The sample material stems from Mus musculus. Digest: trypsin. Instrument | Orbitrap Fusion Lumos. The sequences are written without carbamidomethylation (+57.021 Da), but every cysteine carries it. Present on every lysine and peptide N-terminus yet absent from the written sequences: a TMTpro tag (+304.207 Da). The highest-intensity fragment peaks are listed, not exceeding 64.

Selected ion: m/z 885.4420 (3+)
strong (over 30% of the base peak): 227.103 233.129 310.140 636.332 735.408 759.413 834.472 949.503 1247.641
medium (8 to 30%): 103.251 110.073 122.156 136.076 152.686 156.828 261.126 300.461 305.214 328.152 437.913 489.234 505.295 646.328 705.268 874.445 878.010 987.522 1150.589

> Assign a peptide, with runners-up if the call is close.
AEMVVDPETMPYLDIANQTGR, confident

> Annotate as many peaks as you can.
136.076 [immonium Y] | 227.103 [int(PE)] | 233.129 [int(PY-CO)] | 261.126 [int(PY)] | 305.214 [tag ion] | 310.140 [int(PET-H2O)] | 328.152 [int(PET)] | 489.234 [int(PYLD)] | 505.295 [b2] | 636.332 [b3] | 646.328 [y6] | 735.408 [b4] | 759.413 [y7] | 834.472 [b5] | 874.445 [y8] | 949.503 [b6] | 987.522 [y9] | 1150.589 [y10] | 1247.641 [y11]

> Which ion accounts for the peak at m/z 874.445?
m/z 874.445, ion y8, the last 8 residues (DIANQTGR), charge 1+.

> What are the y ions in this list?
y6, y7, y8, y9, y10 and y11.

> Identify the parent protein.
NEDD8 ultimate buster 1 (Nub1, P54729), residues 201 to 221.